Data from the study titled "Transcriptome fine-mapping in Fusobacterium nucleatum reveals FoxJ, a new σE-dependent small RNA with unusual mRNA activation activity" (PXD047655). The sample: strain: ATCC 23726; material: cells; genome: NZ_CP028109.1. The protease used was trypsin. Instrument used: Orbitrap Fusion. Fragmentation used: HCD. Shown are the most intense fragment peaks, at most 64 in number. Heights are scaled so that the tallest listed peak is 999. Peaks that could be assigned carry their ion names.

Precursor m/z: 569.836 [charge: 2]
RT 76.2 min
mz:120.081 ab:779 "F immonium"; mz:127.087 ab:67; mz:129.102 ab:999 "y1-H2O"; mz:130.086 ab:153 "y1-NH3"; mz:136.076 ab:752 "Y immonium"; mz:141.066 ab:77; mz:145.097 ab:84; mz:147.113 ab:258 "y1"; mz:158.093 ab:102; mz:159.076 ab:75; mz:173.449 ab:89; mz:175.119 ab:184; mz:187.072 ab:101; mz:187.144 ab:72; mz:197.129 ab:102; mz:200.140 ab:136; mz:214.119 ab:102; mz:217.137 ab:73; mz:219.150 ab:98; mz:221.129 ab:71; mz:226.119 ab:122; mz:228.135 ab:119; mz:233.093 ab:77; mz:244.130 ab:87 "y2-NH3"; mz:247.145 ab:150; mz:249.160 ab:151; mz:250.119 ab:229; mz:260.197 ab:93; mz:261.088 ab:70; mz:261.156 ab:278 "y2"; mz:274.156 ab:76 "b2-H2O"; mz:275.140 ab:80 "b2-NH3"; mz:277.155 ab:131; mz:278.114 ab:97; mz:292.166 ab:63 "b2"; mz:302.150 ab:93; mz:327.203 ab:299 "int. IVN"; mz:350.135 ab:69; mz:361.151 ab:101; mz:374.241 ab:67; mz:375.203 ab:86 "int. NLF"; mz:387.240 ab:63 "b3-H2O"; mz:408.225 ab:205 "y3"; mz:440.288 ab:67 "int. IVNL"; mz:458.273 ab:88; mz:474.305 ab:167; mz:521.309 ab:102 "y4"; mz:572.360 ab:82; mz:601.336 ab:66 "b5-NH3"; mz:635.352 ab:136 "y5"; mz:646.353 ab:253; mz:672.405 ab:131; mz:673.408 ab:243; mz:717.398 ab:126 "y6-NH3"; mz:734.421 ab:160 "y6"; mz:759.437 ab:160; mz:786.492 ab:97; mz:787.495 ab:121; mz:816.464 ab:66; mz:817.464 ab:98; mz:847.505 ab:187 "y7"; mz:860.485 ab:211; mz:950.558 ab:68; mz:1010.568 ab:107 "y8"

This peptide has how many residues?
A total of 9 residues.

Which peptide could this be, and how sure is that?
KYIVNLFNK
Probability: 99%
Also possible: n/a

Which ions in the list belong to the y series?
y1, y2, y3, y4, y5, y6, y7 and y8.

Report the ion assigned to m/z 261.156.
mz=261.156; ion=y2; description=the last 2 residues (NK), charge 1+

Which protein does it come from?
Capsule polysaccharide biosynthesis protein (HMPREF0397_1949, D5RFG4), residues 74 to 82.

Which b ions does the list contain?
b2.